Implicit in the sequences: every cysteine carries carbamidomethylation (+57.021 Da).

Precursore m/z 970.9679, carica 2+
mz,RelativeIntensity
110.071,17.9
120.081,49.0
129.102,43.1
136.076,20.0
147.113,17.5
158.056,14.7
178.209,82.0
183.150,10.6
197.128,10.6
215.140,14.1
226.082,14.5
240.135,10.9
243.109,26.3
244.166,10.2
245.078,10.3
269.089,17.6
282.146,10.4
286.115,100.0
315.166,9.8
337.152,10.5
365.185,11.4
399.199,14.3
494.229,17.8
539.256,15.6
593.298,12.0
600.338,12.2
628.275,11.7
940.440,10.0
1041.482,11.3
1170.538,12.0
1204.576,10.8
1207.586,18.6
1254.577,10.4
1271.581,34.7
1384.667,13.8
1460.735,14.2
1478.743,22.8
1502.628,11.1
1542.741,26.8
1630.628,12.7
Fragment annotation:
147.113	y1 +K
365.185	y3 +M[Oxidation]A
494.229	y4 +E
593.298	y5 +V
940.440	y8 +FEA
1041.482	y9 +T
1170.538	y10 +E
1271.581	y11 +T
1384.667	y12 +L
1542.741	y14 +GT
129.102	y1-H2O
600.338	y6-CH4SO
1207.586	y11-CH4SO
1478.743	y14-CH4SO
120.081	imm(F)
Peptide call: [Acetyl]-N[Deamidated]QIGTLTETFEAVEM[Oxidation]AK (prob. 0.80); or [Acetyl]-NQ[Deamidated]IGTLTETFEAVEM[Oxidation]AK (prob. 0.10)
Observed mass: 1939.921 Da

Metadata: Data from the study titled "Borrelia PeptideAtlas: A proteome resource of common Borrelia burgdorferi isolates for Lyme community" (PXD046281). Species sampled: Borreliella burgdorferi.